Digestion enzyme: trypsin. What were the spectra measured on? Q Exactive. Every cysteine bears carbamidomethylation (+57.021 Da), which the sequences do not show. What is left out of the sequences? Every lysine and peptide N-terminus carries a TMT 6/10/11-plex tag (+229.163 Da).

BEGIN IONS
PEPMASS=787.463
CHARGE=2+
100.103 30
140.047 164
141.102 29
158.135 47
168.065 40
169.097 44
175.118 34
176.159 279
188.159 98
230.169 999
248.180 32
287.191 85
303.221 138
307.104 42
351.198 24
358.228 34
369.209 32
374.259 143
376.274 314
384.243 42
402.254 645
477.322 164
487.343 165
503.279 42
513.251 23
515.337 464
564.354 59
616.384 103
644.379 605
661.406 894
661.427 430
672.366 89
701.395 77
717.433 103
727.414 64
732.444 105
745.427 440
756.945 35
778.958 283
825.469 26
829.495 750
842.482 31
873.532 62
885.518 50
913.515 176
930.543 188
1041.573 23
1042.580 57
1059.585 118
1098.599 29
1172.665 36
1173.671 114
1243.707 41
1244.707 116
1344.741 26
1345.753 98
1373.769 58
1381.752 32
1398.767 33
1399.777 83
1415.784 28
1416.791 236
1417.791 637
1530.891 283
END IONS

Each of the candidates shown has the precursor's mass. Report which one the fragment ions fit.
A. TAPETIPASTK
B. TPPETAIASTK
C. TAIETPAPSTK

Answer: C (TAIETPAPSTK). Tally of matched b and y ions: 8 for A, 4 for B and 16 for C.

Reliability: 99%
What each peak is: y1 at 376.274; y2 at 477.322; y3 at 564.354; y4 at 661.406; y5 at 732.444; y6 at 829.495; y7 at 930.543; y8 at 1059.585; y9 at 1172.665; y10 at 1243.707; b2 at 402.254; b3 at 515.337; b4 at 644.379; b5 at 745.427; b6 at 842.482; b7 at 913.515; y8-H2O at 1041.573; b2-H2O at 384.243; b5-H2O at 727.414; a1 at 303.221; a2 at 374.259; a3 at 487.343; a4 at 616.384; a5 at 717.433; a7 at 885.518; PA-CO internal at 141.102; PA internal at 169.097; intact tag at 230.169